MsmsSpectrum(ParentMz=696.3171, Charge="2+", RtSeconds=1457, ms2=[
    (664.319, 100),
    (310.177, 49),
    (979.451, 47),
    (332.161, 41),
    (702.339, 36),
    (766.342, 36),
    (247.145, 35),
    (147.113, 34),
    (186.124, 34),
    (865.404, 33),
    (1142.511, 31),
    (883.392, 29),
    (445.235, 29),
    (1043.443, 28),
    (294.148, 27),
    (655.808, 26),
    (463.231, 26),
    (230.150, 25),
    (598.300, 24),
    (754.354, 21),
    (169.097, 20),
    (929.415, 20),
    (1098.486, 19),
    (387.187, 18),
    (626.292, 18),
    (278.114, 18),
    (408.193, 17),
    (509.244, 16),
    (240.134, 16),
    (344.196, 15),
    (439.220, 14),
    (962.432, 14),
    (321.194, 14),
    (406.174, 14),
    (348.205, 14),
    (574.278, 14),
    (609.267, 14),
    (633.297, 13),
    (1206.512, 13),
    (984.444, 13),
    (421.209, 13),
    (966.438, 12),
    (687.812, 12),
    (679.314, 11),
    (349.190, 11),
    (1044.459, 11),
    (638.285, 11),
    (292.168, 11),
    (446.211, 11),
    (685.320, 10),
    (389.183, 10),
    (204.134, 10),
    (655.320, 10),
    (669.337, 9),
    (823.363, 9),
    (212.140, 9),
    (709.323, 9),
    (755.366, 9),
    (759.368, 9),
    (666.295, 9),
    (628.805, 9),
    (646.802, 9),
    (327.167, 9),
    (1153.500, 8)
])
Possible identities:
* K[+57.0215]YNYGAETNM[+15.9949]K, tentative
* [+57.0215]-KYNYGAETNM[+15.9949]K, speculative
These differ only in where the modification sits.
Organism: Bombyx mori
Observed mass: 1390.620 Da
What each peak is, taking the likeliest candidate: y1 (147.113); y2-CH4SO (230.150); y2 (294.148); a2 (321.194); b2-NH3 (332.161); y3-CH4SO (344.196); b2 (349.190); NYGA internal (406.174); y3 (408.193); b3-NH3 (446.211); b3 (463.231); y4 (509.244); a4 (598.300); b4-NH3 (609.267); b4 (626.292); y5 (638.285); p-CH4SO(2+) (664.319); b5-NH3 (666.295); p-NH3(2+) (687.812); y7-CH4SO (702.339); y6 (709.323); b6 (754.354); y7 (766.342); y8-CH4SO (865.404); b7 (883.392); y8 (929.415); b8-H2O (966.438); y9-CH4SO (979.451); b8 (984.444); y9 (1043.443); b9 (1098.486); y10-CH4SO (1142.511); y10 (1206.512)

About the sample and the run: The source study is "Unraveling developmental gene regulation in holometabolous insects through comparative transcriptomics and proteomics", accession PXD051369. Sample from Bombyx mori. Digest: trypsin. How were the spectra acquired? On Orbitrap Exploris 480, using HCD.